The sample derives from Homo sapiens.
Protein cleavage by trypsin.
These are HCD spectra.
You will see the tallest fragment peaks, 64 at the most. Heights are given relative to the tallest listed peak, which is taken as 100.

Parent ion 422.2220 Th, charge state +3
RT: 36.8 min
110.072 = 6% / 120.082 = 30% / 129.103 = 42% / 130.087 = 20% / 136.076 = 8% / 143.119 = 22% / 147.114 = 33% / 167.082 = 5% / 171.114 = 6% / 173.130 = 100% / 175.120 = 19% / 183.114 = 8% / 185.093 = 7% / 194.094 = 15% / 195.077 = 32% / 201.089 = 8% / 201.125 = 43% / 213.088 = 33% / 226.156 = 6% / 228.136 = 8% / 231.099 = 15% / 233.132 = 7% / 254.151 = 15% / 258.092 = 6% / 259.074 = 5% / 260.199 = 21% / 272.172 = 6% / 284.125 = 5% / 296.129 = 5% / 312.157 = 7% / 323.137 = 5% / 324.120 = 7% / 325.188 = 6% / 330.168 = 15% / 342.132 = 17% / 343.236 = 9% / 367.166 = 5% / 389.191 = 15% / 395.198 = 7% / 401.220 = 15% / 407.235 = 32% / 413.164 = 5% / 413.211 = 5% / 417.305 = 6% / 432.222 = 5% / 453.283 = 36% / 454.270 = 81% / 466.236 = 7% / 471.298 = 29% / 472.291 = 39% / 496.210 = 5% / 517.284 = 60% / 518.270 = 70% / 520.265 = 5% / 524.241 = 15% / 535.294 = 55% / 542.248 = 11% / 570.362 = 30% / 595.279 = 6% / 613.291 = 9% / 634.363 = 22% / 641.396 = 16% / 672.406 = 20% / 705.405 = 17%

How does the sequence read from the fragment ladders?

The precursor at m/z 422.2220, charge 3+, has a neutral mass of 1263.644 Da.

Starting from water plus a proton (19.018), the y series reads from the C-terminus:
y1 147.114: +128.096 = K
y2 260.199: +113.085 = L/I
y3 407.235: +147.036 = M(+15.99)
y4 535.294: +128.059 = Q
y5 634.363: +99.069 = V
y6 705.405: +71.042 = A
Remaining mass between the last y ion and MH+: 559.25 = a stretch of undetermined residues

Start at 1.007 (a proton) and follow the b series from the N-terminus:
b2 201.125: +200.118 = possibly L/I + S, or T + V
b3 330.168: +129.043 = E

Given the precursor mass, the b ion at 330.168 and the y ion at 705.405 break bonds that are 230.09 apart: possibly E + T

The steps fix <200.118>E<230.09>AVQM[Oxidation]LK, where a mass stands for residues that they leave open. Leu and Ile weigh the same, so both are written L.

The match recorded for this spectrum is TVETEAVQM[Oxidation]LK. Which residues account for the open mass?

TV accounts for the 200.118 gap (calc. 200.116).
TE accounts for the 230.09 gap (calc. 230.090).
Its calculated mass is 1263.638 Da, and the precursor gives 1263.644.

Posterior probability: 99%
What each peak is:
147.114: y1 +K
260.199: y2 +L
407.235: y3 +M[Oxidation]
535.294: y4 +Q
634.363: y5 +V
705.405: y6 +A
201.125: b2 +TV
330.168: b3 +E
129.103: y1-H2O
130.087: y1-NH3
343.236: y3-CH4SO
471.298: y4-CH4SO
517.284: y4-H2O
518.270: y4-NH3
570.362: y5-CH4SO
183.114: b2-H2O
312.157: b3-H2O
542.248: b5-H2O
613.291: b6-H2O
173.130: a2
389.191: internal QM[Oxidation]L